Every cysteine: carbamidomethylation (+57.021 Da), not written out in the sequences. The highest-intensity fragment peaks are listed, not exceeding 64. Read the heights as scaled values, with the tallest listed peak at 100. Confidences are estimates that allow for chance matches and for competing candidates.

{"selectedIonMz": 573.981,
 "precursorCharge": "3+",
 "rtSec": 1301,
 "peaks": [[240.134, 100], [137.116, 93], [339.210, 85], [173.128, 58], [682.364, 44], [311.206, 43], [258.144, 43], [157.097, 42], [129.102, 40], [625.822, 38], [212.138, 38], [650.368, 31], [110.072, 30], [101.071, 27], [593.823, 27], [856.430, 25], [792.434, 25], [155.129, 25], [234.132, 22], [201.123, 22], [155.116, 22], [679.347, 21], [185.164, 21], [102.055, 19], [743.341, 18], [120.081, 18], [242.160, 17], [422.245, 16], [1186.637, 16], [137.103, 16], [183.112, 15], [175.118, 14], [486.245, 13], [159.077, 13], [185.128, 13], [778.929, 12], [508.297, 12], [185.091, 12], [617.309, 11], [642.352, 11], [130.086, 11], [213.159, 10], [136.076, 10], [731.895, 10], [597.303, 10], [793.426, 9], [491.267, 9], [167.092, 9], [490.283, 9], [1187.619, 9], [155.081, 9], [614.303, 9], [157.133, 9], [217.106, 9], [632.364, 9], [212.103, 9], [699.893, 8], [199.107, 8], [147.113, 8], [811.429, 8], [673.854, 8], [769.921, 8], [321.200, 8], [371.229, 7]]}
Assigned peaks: b3-H2O+ (240.134), y1-H2O+ (137.116), y3+ (339.210), y12++ (682.364), b3+ (258.144), b2+ (157.097), a2+ (129.102), y11++ (625.822), y12-CH4SO++ (650.368), Imm-Q (101.071), y11-CH4SO++ (593.823), y7+ (856.430), y7-CH4SO+ (792.434), y1+ (155.129), y6-CH4SO+ (679.347), Imm-E (102.055), y6+ (743.341), y2+ (242.160), y4-CH4SO+ (422.245), y11-CH4SO+ (1186.637), y4+ (486.245), y11-NH3++ (617.309), y13++ (731.895), y10++ (597.303), y5+ (614.303), y13-CH4SO++ (699.893), y12-NH3++ (673.854), y3-H2O+ (321.200), int GTVI (371.229)
Call: VGTVIGSNK(+8)LEQM(ox)PSK(+8)
Certainty: very strong, 99%
Not ruled out: nothing close
Chemical formula: C60[13C]12H126N16[15N]4O25S; Monoisotopic mass: 1718.9208 Da; Matched intensity: 60%; Bond coverage: 12 of 15; Protein: Poly [ADP-ribose] polymerase 1 (PARP1, P09874); Location: 592-607; Order not shown by the fragments: V1-G2, S7-K9

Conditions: The origin of the sample is Homo sapiens. Conditions of this sample: strain: HEK293T; material: nuclear extract pull-down; extract: mononucleosome pull-down, in-gel digest; bait: H2AK119ub1 mononucleosome and unmodified H2A mononucleosome mixed. Proteins were subjected to digestion with trypsin. How were the spectra acquired? On Q Exactive, using HCD.